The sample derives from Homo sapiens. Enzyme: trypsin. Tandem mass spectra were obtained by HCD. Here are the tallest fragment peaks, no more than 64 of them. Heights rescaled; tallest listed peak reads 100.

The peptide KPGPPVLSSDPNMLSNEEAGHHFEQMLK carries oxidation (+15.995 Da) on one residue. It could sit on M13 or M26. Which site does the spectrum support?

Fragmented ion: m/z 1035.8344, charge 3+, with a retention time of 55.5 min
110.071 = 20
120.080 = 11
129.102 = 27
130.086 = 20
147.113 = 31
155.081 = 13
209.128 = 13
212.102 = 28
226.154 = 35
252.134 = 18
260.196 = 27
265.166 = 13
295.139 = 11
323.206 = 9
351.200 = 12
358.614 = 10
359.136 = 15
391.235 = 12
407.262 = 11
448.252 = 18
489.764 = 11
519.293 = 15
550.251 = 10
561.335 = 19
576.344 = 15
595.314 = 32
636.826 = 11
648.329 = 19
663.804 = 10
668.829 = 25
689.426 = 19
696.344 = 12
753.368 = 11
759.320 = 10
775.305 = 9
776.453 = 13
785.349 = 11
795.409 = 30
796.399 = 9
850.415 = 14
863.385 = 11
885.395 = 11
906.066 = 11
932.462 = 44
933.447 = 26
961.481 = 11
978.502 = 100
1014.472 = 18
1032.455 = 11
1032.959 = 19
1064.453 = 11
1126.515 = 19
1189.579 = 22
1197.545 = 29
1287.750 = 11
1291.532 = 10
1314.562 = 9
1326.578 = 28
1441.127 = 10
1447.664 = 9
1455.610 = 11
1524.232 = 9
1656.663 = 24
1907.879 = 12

b13 2+ at 668.829, y6 at 795.409 and y7 at 932.462 can be matched with the modification on M13, but not with it on M26. It is on M13, making the peptide KPGPPVLSSDPNM[+15.9949]LSNEEAGHHFEQMLK.

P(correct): 0.99
Peak assignments: imm. H = 110.071, imm. F = 120.080, y1-H2O = 129.102, y1-NH3 = 130.086, y1 = 147.113, b2-NH3 = 209.128, b2 = 226.154, internal PGP = 252.134, y2 = 260.196, b3-H2O = 265.166, internal GPPV = 351.200, internal PNM[+15.9949] = 359.136, y3 = 391.235, internal PPVL = 407.262, internal PGPPV = 448.252, b10 2+ = 489.764, y4 = 519.293, internal PGPPVL = 561.335, b6 = 576.344, b12 2+ = 595.314, y5 = 648.329, y11 2+ = 663.804, b13 2+ = 668.829, b7 = 689.426, b8 = 776.453, y13 2+ = 785.349, y6 = 795.409, y15 2+ = 885.395, y7 = 932.462, b10-NH3 = 961.481, b10 = 978.502